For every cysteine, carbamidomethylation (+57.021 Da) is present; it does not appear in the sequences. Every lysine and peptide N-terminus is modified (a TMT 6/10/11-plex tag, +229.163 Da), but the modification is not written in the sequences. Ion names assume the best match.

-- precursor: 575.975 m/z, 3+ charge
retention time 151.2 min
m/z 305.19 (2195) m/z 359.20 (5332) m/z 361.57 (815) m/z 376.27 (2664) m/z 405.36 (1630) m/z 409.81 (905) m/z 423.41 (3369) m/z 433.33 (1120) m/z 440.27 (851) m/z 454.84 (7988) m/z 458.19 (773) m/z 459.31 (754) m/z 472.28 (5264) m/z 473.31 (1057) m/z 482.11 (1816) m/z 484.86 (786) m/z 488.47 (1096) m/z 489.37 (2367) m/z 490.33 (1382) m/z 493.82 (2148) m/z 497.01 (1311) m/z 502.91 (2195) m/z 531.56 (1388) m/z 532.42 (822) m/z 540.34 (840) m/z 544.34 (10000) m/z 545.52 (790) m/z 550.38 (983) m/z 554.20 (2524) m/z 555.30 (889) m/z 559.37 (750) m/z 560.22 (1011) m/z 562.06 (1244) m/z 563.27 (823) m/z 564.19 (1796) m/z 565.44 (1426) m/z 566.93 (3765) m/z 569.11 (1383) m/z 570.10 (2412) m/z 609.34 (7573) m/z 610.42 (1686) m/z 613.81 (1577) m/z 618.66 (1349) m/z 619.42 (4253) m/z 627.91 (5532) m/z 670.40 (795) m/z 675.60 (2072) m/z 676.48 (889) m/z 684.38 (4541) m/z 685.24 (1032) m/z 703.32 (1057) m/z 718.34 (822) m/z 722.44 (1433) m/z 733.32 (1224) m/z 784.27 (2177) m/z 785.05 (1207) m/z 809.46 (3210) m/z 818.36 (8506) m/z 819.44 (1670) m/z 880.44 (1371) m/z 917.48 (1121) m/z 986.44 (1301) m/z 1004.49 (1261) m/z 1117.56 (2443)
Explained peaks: y3 (359.20), y4 (472.28), y5 (609.34), y5++ (305.19), y6 (722.44), y7 (809.46), y7++ (405.36), y8++ (454.84), b2 (458.19), b4 (703.32), b5 (818.36), b6 (917.48), b7 (1004.49), b7++ (502.91), b8 (1117.56), b8++ (559.37), b9++ (627.91), b10++ (684.38), b2-H2O (440.27), b7-H2O (986.44), b7-H2O++ (493.82), b8-H2O++ (550.38), a3 (544.34), precursor-H2O+++ (570.10), y4 13C (473.31), y5 13C (610.42), b5 13C (819.44)
Sequence: DLNMDVSLHLPSR (almost certain, 99%)
Modified residues: only the fixed ones
Formula: C71[13C]4H125N20[15N]O23S
Intensity explained: 60%
Cleavages seen: 8 of 12
Protein: Complement C3 (C3, P01026)
Taxon: Rattus norvegicus
Precursor neutral mass: 1724.903 Da
Stretches of unproven order: D1-L2, N3-M4, P11-R13

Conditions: Origin (species): Rattus norvegicus. Proteins were digested with trypsin. Tandem mass spectra were obtained on Orbitrap Fusion Lumos by means of CID fragmentation. MS2 resolution: low (0.5 m/z tolerance).